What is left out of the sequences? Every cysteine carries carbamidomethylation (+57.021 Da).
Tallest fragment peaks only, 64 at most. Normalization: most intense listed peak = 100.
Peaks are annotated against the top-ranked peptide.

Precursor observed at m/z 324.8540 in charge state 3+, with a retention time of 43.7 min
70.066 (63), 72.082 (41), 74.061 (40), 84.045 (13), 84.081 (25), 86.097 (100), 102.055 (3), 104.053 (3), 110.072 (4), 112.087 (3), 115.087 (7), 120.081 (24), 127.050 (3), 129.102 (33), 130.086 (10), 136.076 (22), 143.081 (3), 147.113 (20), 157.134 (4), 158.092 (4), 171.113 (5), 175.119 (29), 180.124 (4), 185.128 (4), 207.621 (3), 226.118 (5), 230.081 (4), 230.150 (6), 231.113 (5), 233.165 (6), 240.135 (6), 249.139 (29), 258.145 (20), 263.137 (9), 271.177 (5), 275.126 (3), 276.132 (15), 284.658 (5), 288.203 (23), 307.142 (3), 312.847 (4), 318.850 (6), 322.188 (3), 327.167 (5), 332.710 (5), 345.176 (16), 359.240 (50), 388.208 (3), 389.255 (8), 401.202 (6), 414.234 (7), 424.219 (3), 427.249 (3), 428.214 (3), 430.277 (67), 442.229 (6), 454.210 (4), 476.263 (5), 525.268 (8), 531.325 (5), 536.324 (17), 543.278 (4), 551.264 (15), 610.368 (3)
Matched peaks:
175.119 y1 +R
288.203 y2 +L
359.240 y3 +A
180.124 y3^2
430.277 y4 +A
531.325 y5 +T
230.150 b2 +TK
345.176 b3 +D
442.229 b4 +P
543.278 b5 +T
158.092 y1-NH3
271.177 y2-NH3
610.368 y6-H2O
427.249 y8-H2O^2
327.167 b3-H2O
424.219 b4-H2O
525.268 b5-H2O
263.137 b5-H2O^2
74.061 a1
414.234 a4
318.850 p-H2O^3
115.087 int(AA-CO)
143.081 int(AA)
157.134 int(AL-CO)
185.128 int(AL)
70.066 imm(P)
84.081 imm(K-NH3)
86.097 imm(L/I)
112.087 imm(R-NH3)
Best hit: TKDPTAALR (prob. 0.99)
Bond coverage: 7 of 8
Taxon: Homo sapiens
Measured neutral mass: 971.540 Da
Stretches of unproven order: T1-K2

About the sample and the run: The sample comes from Homo sapiens. The sample: material: glioblastoma cell line cells. Fragmentation | HCD.